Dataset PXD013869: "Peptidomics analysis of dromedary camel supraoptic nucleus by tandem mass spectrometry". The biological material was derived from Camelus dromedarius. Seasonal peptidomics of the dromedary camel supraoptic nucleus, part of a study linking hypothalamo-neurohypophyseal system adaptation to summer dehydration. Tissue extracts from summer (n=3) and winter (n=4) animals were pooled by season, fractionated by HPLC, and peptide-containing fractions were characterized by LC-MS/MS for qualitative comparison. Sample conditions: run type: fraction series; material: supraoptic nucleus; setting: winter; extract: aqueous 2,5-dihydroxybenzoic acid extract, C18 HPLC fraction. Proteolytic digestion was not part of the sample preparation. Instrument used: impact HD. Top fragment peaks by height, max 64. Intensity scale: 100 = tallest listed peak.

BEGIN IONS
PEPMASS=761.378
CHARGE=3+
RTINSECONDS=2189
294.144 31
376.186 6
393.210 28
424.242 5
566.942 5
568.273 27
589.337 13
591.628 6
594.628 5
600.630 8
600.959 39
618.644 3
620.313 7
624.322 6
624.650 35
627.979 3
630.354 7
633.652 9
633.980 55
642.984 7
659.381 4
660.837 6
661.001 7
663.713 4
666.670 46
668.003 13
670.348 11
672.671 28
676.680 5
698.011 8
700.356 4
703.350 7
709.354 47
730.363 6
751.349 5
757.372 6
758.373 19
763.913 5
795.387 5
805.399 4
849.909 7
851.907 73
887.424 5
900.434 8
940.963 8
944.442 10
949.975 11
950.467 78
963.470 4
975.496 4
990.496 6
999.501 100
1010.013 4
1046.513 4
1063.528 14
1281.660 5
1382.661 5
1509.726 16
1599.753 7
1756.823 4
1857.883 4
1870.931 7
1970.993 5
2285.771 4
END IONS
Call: FIYSHYKQATVGDVNTERPG [tentative]
Observed mass: 2281.112 Da
What each peak is: 887.424 y8 | 944.442 y9 | 620.313 b10^2 | 805.399 b14^2 | 660.837 b11-18^2 | 1046.513 b18-18^2